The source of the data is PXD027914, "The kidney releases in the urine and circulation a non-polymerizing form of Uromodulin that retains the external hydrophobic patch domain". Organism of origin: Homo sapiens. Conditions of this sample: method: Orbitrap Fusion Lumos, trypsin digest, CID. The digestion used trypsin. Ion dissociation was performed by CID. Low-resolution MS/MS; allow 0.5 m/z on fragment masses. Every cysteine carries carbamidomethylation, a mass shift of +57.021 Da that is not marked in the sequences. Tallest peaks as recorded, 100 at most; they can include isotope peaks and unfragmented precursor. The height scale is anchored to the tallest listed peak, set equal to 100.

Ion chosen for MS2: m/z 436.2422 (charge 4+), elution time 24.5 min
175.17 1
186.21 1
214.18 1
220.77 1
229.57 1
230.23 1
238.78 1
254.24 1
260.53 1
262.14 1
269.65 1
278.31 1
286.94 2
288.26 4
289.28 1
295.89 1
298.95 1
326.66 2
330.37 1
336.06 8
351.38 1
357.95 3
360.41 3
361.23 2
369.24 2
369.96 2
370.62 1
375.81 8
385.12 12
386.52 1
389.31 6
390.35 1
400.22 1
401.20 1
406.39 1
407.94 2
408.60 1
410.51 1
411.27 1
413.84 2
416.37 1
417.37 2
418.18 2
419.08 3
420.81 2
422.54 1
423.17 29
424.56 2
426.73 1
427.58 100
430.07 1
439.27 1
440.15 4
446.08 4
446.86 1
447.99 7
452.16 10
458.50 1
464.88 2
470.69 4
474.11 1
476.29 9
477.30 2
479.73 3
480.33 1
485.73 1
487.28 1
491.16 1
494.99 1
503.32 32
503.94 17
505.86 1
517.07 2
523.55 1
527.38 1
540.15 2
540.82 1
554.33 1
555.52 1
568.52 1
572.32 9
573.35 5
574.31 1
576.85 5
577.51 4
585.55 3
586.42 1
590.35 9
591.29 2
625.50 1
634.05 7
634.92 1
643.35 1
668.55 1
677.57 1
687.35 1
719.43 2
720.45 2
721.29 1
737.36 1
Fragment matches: 288.26 is y2 +IR | 389.31 is y3 +T | 476.29 is y4 +S | 590.35 is y5 +N | 503.32 is b8++ | 576.85 is b9++ +F | 385.12 is b9+++ | 634.05 is b10++ +N | 423.17 is b10+++ | 452.16 is b11+++ +S | 572.32 is y5-H2O | 390.35 is y3 isotope | 477.30 is y4 isotope | 591.29 is y5 isotope
Match: RPPLREQQFNSTIR
How sure: confident, 99%
PTMs: none
Chemical formula: C75H124N26O22
Cleavages seen: 5 of 13
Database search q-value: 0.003
Peptide ends: one end was not made by the enzyme
Order taken from the database: R1-Q8, I13-R14